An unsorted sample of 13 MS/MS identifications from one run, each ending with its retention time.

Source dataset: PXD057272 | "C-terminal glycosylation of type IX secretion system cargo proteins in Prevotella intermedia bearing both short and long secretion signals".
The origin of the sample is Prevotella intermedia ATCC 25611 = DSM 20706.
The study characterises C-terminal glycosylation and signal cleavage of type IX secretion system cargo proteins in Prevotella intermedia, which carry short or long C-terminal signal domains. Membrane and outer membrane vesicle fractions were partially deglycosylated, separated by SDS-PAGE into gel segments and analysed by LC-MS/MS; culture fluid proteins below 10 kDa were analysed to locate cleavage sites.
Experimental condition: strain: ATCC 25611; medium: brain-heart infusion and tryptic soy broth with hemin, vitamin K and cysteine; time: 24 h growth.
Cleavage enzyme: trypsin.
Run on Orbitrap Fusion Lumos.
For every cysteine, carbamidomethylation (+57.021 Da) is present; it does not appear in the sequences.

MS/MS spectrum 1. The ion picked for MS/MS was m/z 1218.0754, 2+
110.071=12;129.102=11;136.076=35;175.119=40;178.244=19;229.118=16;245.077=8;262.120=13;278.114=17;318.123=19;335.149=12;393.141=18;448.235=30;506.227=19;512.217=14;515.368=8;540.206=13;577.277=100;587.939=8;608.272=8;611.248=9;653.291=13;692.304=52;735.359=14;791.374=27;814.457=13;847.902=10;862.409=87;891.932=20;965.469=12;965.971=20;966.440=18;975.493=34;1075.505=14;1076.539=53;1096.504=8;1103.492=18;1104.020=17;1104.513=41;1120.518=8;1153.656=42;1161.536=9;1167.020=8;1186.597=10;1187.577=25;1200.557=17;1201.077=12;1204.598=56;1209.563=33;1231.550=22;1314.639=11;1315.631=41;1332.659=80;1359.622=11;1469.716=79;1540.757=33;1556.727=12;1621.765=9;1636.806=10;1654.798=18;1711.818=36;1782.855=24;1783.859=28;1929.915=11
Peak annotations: [(577.277, "y4"), (862.409, "y7"), (1332.659, "y11"), (1469.716, "y12"), (1204.598, "y10"), (1076.539, "y9"), (692.304, "y5"), (1104.513, "y19(2+) 13C"), (1315.631, "y11-NH3"), (175.119, "y1"), (1711.818, "y15"), (136.076, "immonium Y"), (975.493, "y8"), (1209.563, "precursor-NH3(2+)"), (1540.757, "y13"), (448.235, "y3"), (1783.859, "y16 13C"), (791.374, "y6"), (1187.577, "y10-NH3"), (1782.855, "y16"), (1231.550, "b11"), (891.932, "y16(2+)"), (965.971, "y17(2+) 13C"), (506.227, "b4"), (318.123, "y2-NH3"), (1654.798, "y14"), (966.440, "b9"), (393.141, "internal DYN"), (1103.492, "b10"), (1104.020, "y19(2+)"), (278.114, "internal YN"), (229.118, "b2"), (735.359, "y12(2+)"), (262.120, "internal NF"), (540.206, "internal DYNF"), (653.291, "b5"), (1556.727, "b14-NH3"), (110.071, "immonium H"), (335.149, "y2"), (965.469, "y17(2+)"), (1929.915, "y17"), (1314.639, "y11-H2O"), (847.902, "y15-NH3(2+)"), (1186.597, "y10-H2O"), (1161.536, "y20(2+)"), (245.077, "internal DE")]
Best hit: IDYNFAGNAHQQTIAVDELCR
Certainty: 99%
tR = 39.8 min

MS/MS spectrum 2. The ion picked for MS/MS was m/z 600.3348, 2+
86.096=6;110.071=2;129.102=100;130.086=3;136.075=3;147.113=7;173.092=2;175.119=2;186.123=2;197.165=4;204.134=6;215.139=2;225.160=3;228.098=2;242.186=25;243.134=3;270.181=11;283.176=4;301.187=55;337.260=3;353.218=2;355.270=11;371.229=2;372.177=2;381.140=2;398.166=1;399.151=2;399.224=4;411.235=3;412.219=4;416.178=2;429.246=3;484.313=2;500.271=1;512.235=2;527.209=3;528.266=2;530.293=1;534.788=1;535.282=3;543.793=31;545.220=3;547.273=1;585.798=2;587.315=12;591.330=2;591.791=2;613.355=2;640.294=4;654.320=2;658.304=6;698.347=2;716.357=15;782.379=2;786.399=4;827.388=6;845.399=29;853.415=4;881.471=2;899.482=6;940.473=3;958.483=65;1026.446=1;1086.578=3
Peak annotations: [(129.102, "y1-H2O"), (958.483, "y9"), (301.187, "y3"), (543.793, "y10(2+)"), (845.399, "y8"), (242.186, "b2"), (716.357, "y7"), (587.315, "y6"), (355.270, "b3"), (147.113, "y1"), (899.482, "b8"), (204.134, "y2"), (86.096, "immonium L/I"), (827.388, "y8-H2O"), (412.219, "y4-NH3"), (283.176, "y3-H2O"), (429.246, "y4"), (940.473, "y9-H2O"), (535.282, "y10-NH3(2+)"), (1086.578, "y10"), (337.260, "b3-H2O"), (130.086, "y1-NH3"), (225.160, "b2-NH3"), (243.134, "internal IE"), (411.235, "y4-H2O"), (881.471, "b8-H2O"), (698.347, "y7-H2O"), (484.313, "b4"), (591.330, "precursor-H2O(2+)"), (186.123, "y2-H2O"), (416.178, "internal EGTQ"), (613.355, "b5"), (215.139, "internal IE-CO"), (371.229, "internal KIE"), (372.177, "internal IEE"), (353.218, "internal KIE-H2O"), (500.271, "internal KIEE"), (530.293, "y5"), (534.788, "y10-H2O(2+)")]
Best hit: IKIEEGTQPGK
Certainty: 99%
tR = 22.0 min

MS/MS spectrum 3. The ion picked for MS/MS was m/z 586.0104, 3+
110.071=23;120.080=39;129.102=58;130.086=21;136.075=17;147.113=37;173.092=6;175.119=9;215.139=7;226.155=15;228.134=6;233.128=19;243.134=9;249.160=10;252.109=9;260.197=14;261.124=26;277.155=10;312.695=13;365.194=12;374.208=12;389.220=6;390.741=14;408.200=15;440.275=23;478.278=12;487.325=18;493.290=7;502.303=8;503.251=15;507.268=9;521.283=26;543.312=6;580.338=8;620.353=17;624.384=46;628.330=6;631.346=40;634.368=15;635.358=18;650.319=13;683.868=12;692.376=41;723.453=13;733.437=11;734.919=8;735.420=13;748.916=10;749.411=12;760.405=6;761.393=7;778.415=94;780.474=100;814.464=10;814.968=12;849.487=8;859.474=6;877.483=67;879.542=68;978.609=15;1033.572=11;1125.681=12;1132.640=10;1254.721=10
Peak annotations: [(780.474, "y7"), (778.415, "b6"), (879.542, "y8"), (877.483, "b7"), (129.102, "y1-H2O"), (624.384, "y5"), (692.376, "b12(2+)"), (631.346, "b5"), (120.080, "immonium F"), (147.113, "y1"), (261.124, "internal PY"), (110.071, "immonium H"), (440.275, "y8(2+)"), (130.086, "y1-NH3"), (233.128, "internal PY-CO"), (487.325, "y4"), (635.358, "b11(2+)"), (136.075, "immonium Y"), (978.609, "y9"), (408.200, "internal GVHN"), (226.155, "b2"), (503.251, "internal PYLE"), (260.197, "y2"), (390.741, "y7(2+)"), (723.453, "y6"), (650.319, "internal PYLEF"), (312.695, "y5(2+)"), (1125.681, "y10"), (365.194, "internal HNI"), (683.868, "b12-NH3(2+)"), (478.278, "internal HNIL"), (814.968, "y14(2+) 13C"), (374.208, "internal PYL"), (1033.572, "b9"), (814.464, "y14(2+)"), (748.916, "b13(2+)"), (277.155, "internal YL"), (1254.721, "y11"), (249.160, "internal YL-CO"), (1132.640, "b10"), (243.134, "internal LE"), (252.109, "internal HN"), (580.338, "precursor-NH3(3+)"), (502.303, "b4"), (849.487, "a7"), (215.139, "internal LE-CO"), (761.393, "b6-NH3"), (228.134, "internal NI"), (859.474, "b7-H2O"), (760.405, "b6-H2O"), (389.220, "b3"), (543.312, "y14(3+)")]
Best hit: KPYLEFVVGVHNILK
Certainty: 99%
tR = 41.8 min

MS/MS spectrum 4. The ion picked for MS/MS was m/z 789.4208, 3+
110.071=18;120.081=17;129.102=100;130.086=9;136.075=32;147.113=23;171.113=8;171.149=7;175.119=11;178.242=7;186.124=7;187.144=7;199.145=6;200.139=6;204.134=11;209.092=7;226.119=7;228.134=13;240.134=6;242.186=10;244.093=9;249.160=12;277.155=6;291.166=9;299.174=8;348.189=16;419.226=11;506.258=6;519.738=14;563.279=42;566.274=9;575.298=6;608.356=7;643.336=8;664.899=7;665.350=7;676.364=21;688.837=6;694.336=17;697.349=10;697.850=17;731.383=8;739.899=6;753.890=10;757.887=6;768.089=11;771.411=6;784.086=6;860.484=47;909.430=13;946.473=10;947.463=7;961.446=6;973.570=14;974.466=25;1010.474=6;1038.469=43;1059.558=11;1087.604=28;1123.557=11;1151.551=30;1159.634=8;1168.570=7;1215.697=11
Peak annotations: [(129.102, "y1-H2O"), (860.484, "y10"), (1038.469, "b8"), (563.279, "y7"), (136.075, "immonium Y"), (1151.551, "b9"), (1087.604, "y12"), (974.466, "b8-CH4SO"), (147.113, "y1"), (676.364, "y8"), (697.850, "b11(2+) 13C"), (694.336, "b5"), (348.189, "y4"), (973.570, "y11"), (519.738, "b8(2+)"), (228.134, "internal NI"), (909.430, "b7"), (1123.557, "a9"), (768.089, "precursor-CH4SO(3+)"), (1215.697, "y13"), (419.226, "y5"), (204.134, "y2"), (697.349, "b11(2+)"), (242.186, "internal IK"), (753.890, "b12(2+)"), (130.086, "y1-NH3"), (566.274, "b4"), (291.166, "y3"), (244.093, "internal NE"), (171.113, "internal LG"), (731.383, "b6-CH4SO"), (299.174, "internal NIA"), (186.124, "y2-H2O"), (664.899, "y14(2+)"), (608.356, "y13(2+)"), (506.258, "y6"), (1010.474, "a8"), (200.139, "internal NI-CO"), (688.837, "b11-NH3(2+)")]
Best hit: M(+15.99)RVYQTNEIKNIALLGSAGSGK
Certainty: 99%
tR = 34.1 min

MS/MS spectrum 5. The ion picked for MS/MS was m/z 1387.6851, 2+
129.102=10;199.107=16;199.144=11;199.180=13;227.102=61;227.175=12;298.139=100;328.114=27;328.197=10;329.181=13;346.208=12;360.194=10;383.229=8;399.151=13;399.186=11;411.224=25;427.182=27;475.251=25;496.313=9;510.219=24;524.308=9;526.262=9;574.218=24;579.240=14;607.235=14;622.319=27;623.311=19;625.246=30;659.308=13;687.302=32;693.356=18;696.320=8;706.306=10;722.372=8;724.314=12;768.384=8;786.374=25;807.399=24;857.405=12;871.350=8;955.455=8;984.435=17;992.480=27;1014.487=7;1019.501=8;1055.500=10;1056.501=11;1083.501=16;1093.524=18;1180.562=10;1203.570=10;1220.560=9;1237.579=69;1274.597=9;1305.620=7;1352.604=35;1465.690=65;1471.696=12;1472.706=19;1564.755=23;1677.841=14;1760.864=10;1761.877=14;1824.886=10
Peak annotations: [(298.139, "internal PEA"), (1237.579, "y12"), (1465.690, "y14"), (1352.604, "y13"), (687.302, "internal PDDVM(+15.99)L"), (625.246, "internal PEAPDD"), (622.319, "y5"), (992.480, "y9"), (328.114, "internal PDD"), (427.182, "internal PDDV"), (411.224, "internal LPEA"), (475.251, "y4"), (807.399, "y7"), (574.218, "internal PDDVM(+15.99)"), (510.219, "internal PEAPD"), (1564.755, "y15"), (1093.524, "y10"), (693.356, "y6"), (1677.841, "y16"), (399.151, "internal APDD"), (199.180, "a2"), (329.181, "y3-NH3"), (227.175, "b2"), (346.208, "y3"), (360.194, "internal VM(+15.99)L"), (1180.562, "y11"), (1824.886, "y17"), (129.102, "y1-H2O"), (328.197, "y3-H2O"), (1220.560, "y12-NH3"), (524.308, "b5"), (1274.597, "y24(2+)"), (496.313, "a5")]
Best hit: ILPEAPDDVM(+15.99)LVLDGSTGQNAFEQAK
Certainty: 99%
tR = 51.1 min

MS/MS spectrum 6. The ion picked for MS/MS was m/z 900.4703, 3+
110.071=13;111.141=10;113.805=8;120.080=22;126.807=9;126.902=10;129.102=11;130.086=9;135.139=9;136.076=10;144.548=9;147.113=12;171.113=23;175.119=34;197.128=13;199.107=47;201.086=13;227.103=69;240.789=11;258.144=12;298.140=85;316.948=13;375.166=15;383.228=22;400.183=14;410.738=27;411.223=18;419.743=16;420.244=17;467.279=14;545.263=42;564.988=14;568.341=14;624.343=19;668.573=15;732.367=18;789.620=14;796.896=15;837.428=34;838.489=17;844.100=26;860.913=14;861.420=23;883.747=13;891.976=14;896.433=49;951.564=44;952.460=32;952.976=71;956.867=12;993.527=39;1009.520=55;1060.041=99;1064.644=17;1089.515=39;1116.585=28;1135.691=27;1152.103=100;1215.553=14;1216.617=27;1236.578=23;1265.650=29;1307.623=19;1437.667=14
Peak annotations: [(1152.103, "y19(2+)"), (1060.041, "y17(2+)"), (298.140, "internal APE"), (952.976, "y15(2+)"), (1009.520, "y16(2+)"), (896.433, "y14(2+)"), (993.527, "y7"), (175.119, "y1"), (1116.585, "y18(2+)"), (1216.617, "y20(2+)"), (171.113, "b2"), (861.420, "y13(2+) 13C"), (120.080, "immonium F"), (732.367, "y11(2+)"), (411.223, "internal PEAL"), (400.183, "internal AQEA"), (860.913, "y13(2+)"), (110.071, "immonium H")]
Best hit: VAPEALTLLAQEAFHDCEFLLRR
Certainty: 99%
tR = 54.1 min

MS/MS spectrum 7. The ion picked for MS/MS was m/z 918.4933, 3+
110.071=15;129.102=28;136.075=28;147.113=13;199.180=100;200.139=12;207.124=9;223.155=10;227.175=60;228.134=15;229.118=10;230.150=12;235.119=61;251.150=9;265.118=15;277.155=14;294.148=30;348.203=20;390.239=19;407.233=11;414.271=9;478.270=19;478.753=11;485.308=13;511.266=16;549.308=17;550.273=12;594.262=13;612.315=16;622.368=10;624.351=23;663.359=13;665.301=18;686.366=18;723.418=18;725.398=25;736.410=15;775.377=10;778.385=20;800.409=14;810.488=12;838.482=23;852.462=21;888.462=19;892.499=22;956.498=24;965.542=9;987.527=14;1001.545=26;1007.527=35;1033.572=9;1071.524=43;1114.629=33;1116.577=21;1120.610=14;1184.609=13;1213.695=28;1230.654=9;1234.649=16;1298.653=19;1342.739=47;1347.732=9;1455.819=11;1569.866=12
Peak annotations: [(199.180, "a2"), (235.119, "internal PH"), (227.175, "b2"), (1342.739, "b11"), (1071.524, "y10"), (1007.527, "y10-CH4SO"), (1114.629, "b9"), (294.148, "y2"), (136.075, "immonium Y"), (129.102, "y1-H2O"), (1213.695, "b10"), (1001.545, "b8"), (725.398, "b6"), (956.498, "y9"), (624.351, "internal PHIYL"), (838.482, "b7"), (892.499, "y9-CH4SO"), (348.203, "internal PHI"), (1298.653, "y12"), (478.270, "y4"), (390.239, "b3"), (686.366, "y6"), (723.418, "internal PHIYLV"), (549.308, "y5"), (1234.649, "y12-CH4SO"), (511.266, "internal PHIY"), (265.118, "internal YT"), (736.410, "y7-CH4SO"), (228.134, "internal LN"), (110.071, "immonium H"), (1120.610, "y11-CH4SO"), (800.409, "y7"), (277.155, "internal IY"), (1184.609, "y11"), (147.113, "y1"), (485.308, "y5-CH4SO"), (230.150, "y2-CH4SO"), (1569.866, "b13"), (810.488, "a7"), (200.139, "internal LN-CO"), (478.753, "y9(2+)"), (407.233, "y3"), (1455.819, "b12"), (223.155, "internal HI-CO"), (622.368, "y6-CH4SO"), (229.118, "internal VE"), (414.271, "y4-CH4SO"), (207.124, "internal PH-CO"), (251.150, "internal HI"), (1347.732, "y13-CH4SO")]
Best hit: LIYTPHIYLVELNIDGVNHAAIM(+15.99)K
Certainty: 99%
tR = 46.4 min

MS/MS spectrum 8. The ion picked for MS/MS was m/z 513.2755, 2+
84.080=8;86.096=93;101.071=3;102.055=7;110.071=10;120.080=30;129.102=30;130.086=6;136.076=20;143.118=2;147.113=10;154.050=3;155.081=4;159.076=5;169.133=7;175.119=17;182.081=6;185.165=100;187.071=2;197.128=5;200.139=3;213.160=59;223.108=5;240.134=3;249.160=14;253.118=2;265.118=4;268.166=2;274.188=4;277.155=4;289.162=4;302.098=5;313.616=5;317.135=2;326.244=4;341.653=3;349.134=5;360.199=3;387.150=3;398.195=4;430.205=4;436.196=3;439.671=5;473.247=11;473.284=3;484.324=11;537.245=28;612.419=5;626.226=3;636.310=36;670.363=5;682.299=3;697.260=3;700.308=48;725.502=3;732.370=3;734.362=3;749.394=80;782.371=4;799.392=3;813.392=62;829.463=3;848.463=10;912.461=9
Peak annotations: [(185.165, "a2"), (86.096, "immonium L/I"), (749.394, "y6-CH4SO"), (813.392, "y6"), (213.160, "b2"), (700.308, "y5"), (636.310, "y5-CH4SO"), (537.245, "y4"), (136.076, "immonium Y"), (175.119, "y1"), (249.160, "internal IY-CO"), (473.247, "y4-CH4SO"), (848.463, "y7-CH4SO"), (912.461, "y7"), (289.162, "y2"), (398.195, "y6-H2O(2+)"), (277.155, "internal IY"), (265.118, "internal YT"), (326.244, "b3"), (682.299, "y5-H2O"), (436.196, "y3"), (341.653, "y5-H2O(2+)")]
Best hit: IVIYTM(+15.99)NR
Certainty: 99%
tR = 27.8 min

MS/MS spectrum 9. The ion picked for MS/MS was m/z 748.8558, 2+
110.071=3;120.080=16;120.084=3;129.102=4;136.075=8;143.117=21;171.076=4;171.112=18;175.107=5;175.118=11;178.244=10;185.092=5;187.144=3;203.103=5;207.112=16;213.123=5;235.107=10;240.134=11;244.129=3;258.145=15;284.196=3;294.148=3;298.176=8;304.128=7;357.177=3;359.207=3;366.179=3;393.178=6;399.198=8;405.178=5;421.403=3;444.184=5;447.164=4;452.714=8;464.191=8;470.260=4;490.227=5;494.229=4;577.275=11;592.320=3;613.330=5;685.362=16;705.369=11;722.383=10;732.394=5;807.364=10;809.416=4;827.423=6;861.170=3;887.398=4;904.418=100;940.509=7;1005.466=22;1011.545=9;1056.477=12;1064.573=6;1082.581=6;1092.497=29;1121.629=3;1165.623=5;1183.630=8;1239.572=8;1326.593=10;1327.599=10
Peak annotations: [(904.418, "y7"), (1092.497, "y9"), (1005.466, "y8"), (143.117, "a2"), (171.112, "b2"), (207.112, "internal SF-CO"), (120.080, "immonium F"), (258.145, "b3"), (240.134, "b3-H2O"), (175.118, "y1"), (577.275, "y4"), (235.107, "internal SF"), (1327.599, "y11 13C"), (807.364, "y6"), (1326.593, "y11"), (452.714, "y7(2+)"), (464.191, "y3"), (1239.572, "y10"), (887.398, "y7-NH3"), (494.229, "y8-H2O(2+)"), (447.164, "y3-NH3")]
Best hit: GISFSTPTEICER
Certainty: 99%
tR = 37.9 min

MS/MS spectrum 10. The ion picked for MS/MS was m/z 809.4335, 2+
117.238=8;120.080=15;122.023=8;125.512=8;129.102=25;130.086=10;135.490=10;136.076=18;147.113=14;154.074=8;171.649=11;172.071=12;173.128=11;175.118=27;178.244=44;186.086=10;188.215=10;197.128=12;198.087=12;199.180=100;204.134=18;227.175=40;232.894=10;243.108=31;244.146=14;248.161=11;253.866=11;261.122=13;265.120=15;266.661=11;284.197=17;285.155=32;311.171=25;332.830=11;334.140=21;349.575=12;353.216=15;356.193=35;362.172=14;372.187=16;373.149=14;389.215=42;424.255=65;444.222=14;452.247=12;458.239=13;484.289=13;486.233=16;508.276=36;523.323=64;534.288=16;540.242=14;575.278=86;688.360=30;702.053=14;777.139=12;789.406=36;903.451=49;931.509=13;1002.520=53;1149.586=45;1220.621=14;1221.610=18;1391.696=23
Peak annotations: [(199.180, "a2"), (575.278, "y6"), (1002.520, "y10"), (903.451, "y9"), (1149.586, "y11"), (389.215, "y4"), (227.175, "b2"), (789.406, "y8"), (356.193, "internal LGNA"), (285.155, "internal LGN"), (243.108, "internal GNA"), (688.360, "y7"), (129.102, "y1-H2O"), (1391.696, "y14"), (204.134, "y2"), (284.197, "b3"), (372.187, "y4-NH3"), (120.080, "immonium F"), (1220.621, "y12"), (147.113, "y1"), (452.247, "b5-NH3"), (172.071, "internal GN"), (130.086, "y1-NH3"), (186.086, "internal NA")]
Best hit: ILGNAFVNTIGENAGK
Certainty: 99%
tR = 41.5 min

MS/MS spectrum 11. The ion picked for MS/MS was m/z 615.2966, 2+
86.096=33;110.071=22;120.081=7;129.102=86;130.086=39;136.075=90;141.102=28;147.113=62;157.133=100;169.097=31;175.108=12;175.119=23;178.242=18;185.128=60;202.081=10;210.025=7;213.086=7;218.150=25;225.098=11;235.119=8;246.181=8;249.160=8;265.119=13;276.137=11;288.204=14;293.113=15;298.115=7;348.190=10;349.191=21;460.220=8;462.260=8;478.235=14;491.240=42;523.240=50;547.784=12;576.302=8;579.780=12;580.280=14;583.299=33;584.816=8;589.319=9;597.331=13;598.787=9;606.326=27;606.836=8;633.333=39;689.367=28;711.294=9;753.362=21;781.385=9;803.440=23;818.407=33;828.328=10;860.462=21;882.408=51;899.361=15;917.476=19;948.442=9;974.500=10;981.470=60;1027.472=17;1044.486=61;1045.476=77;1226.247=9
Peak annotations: [(157.133, "a2"), (136.075, "immonium Y"), (129.102, "y1-H2O"), (1045.476, "y8"), (147.113, "y1"), (185.128, "b2"), (981.470, "y8-CH4SO"), (882.408, "y7"), (523.240, "y8(2+)"), (491.240, "y8-CH4SO(2+)"), (130.086, "y1-NH3"), (818.407, "y7-CH4SO"), (86.096, "immonium L/I"), (583.299, "precursor-CH4SO(2+)"), (689.367, "y6-CH4SO"), (606.326, "y5"), (218.150, "y2"), (753.362, "y6"), (349.191, "y3"), (1027.472, "y8-H2O"), (293.113, "internal YE"), (478.235, "y4"), (580.280, "y9(2+) 13C"), (265.119, "internal YE-CO"), (547.784, "y9-CH4SO(2+)"), (579.780, "y9(2+)"), (276.137, "internal M(+15.99)K"), (348.190, "b3"), (460.220, "y4-H2O")]
Best hit: ALYEM(+15.99)KEMAK
Certainty: 99%
tR = 22.4 min

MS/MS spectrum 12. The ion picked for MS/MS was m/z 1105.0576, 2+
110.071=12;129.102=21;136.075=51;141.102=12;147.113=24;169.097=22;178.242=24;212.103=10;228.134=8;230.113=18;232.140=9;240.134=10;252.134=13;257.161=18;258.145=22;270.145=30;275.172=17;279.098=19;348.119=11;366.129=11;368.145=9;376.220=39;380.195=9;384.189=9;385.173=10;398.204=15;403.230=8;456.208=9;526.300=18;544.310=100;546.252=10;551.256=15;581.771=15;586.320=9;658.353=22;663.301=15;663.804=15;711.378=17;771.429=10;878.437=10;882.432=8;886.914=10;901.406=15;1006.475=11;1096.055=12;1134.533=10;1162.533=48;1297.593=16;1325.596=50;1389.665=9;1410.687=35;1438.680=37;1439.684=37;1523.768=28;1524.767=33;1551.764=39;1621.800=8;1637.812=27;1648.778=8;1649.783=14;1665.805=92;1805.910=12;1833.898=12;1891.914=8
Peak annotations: [(544.310, "y5"), (1665.805, "b14"), (136.075, "immonium Y"), (1325.596, "b11"), (1162.533, "b10"), (376.220, "y3"), (1551.764, "b13"), (1439.684, "b12 13C"), (1438.680, "b12"), (1410.687, "a12"), (1524.767, "a13 13C"), (270.145, "internal PAT"), (1523.768, "a13"), (1637.812, "a14"), (147.113, "y1"), (658.353, "y6"), (169.097, "internal PA"), (258.145, "y2-NH3"), (129.102, "y1-H2O"), (526.300, "y5-H2O"), (230.113, "internal TQ"), (257.161, "y2-H2O"), (275.172, "y2"), (711.378, "b6"), (1297.593, "a11"), (398.204, "internal PATQ"), (663.804, "b11(2+) 13C"), (663.301, "b11(2+)"), (581.771, "b10(2+)"), (1649.783, "b14-NH3 13C"), (252.134, "internal PAT-H2O"), (141.102, "internal PA-CO"), (1096.055, "precursor-H2O(2+)"), (1805.910, "a16"), (1833.898, "b16"), (212.103, "internal PN"), (546.252, "b9(2+)"), (1134.533, "a10"), (384.189, "internal NPAT"), (1648.778, "b14-NH3"), (228.134, "internal NI")]
Best hit: RTPNIECYGAYILNPATQK
Certainty: 99%
tR = 40.6 min

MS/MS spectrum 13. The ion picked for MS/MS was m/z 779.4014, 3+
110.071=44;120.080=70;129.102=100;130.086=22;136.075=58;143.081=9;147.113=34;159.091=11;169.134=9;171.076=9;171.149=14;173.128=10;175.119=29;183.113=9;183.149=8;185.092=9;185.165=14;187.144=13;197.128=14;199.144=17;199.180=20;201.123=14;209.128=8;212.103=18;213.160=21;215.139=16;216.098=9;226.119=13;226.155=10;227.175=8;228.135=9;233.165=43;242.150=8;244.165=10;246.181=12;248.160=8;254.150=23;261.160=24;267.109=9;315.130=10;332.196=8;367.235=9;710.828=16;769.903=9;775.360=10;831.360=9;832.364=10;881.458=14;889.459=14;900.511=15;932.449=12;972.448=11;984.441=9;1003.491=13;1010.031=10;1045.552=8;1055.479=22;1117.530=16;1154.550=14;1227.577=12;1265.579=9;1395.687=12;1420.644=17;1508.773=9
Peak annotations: [(129.102, "y1-H2O"), (120.080, "immonium F"), (110.071, "immonium H"), (233.165, "a2"), (147.113, "y1"), (261.160, "b2"), (254.150, "internal PGV"), (130.086, "y1-NH3"), (1055.479, "y9"), (1154.550, "y10"), (881.458, "y16(2+)"), (1395.687, "y12"), (246.181, "y2"), (315.130, "internal AEN"), (984.441, "y8"), (367.235, "internal PGVI"), (1508.773, "y13"), (1265.579, "y11-NH3"), (332.196, "b3")]
Best hit: LFAENPGVIIQVANEHNDEVK
Certainty: 99%
tR = 42.8 min